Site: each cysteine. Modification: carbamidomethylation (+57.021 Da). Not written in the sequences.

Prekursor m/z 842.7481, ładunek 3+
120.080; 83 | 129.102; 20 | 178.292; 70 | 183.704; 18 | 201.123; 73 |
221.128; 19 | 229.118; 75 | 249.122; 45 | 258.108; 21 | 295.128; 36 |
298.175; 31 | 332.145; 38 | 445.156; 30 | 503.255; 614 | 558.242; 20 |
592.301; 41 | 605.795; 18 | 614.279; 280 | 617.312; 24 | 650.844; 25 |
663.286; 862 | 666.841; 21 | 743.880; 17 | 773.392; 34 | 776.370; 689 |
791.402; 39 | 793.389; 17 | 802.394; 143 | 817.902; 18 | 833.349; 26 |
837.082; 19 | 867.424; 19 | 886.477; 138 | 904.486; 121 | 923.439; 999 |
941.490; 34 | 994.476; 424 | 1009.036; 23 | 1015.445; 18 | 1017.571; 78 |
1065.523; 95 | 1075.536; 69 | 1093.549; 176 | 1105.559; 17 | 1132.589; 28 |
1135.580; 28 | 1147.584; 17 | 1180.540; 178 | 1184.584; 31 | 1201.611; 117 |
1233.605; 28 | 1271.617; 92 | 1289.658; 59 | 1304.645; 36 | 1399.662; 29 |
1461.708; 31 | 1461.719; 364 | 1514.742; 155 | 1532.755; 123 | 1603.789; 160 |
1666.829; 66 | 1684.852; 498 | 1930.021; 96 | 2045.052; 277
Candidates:
* MKSCGVSLATAAAAAAAAAFGDEEKK	60%
Measured neutral mass: 2525.222 Da
Peak labels: 120.080 [F immonium], 129.102 [y(1)-H2O], 201.123 [SL internal], 332.145 [b(6) 2+], 663.286 [b(6)], 793.389 [b(18)-H2O 2+], 802.394 [b(18) 2+], 837.082 [precursor-NH3 3+], 923.439 [y(8)], 994.476 [y(9)], 1065.523 [y(10)], 1461.719 [b(16)], 1514.742 [b(17)-H2O], 1532.755 [b(17)], 1603.789 [b(18)]

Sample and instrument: Sample origin: Mus musculus. Sample conditions: material: CD4+ effector T cells; extract: Strep-Tactin affinity purification of PD-1 complexes. Digested with trypsin. The mass spectrometer used for acquisition was Orbitrap Fusion Lumos. Note that fragments of known charge are reported as if singly charged.